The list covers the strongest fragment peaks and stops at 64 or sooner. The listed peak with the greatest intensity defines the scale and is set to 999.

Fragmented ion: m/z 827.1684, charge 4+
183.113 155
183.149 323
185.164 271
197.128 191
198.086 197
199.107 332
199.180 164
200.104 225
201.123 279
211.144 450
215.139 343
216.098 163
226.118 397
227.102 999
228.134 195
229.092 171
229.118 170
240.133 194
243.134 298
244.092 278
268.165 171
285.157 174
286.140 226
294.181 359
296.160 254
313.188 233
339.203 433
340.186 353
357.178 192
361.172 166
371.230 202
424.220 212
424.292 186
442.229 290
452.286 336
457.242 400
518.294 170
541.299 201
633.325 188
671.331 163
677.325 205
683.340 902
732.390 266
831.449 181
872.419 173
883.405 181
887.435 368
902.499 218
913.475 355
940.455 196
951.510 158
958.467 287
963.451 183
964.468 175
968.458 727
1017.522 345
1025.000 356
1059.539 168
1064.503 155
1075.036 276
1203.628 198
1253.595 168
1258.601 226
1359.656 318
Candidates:
1. GAPLIGASAGYTVVLGINEYTGDKAGFPEYFK - strong
PTMs: none | Monoisotopic mass: 3304.6656 Da | Intensity explained: 38% | Bond coverage: 14 of 31 | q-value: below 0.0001
Identified fragments:
y2 294.181
y3 457.242
y5 683.340
y7 887.435
y8 958.467
y11 1258.601
y12 1359.656
y15++ 883.405
y17++ 968.458
y18++ 1025.000
b3 226.118
b4 339.203
b5 452.286
b12 1059.539
y8-H2O 940.455
y12-H2O++ 671.331
a5 424.292
internal-GAS-H2O 198.086
internal-GAS 216.098
internal-GIN 285.157
internal-INE 357.178

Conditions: The sample is from Chlorobaculum tepidum TLS. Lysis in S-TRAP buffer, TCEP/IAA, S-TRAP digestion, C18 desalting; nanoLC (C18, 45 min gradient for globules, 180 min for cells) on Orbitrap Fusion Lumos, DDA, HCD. Experimental condition: material: whole cell lysate; time: 20 hours post incubation. Protease for the digest: trypsin. Tandem mass spectra were obtained by HCD.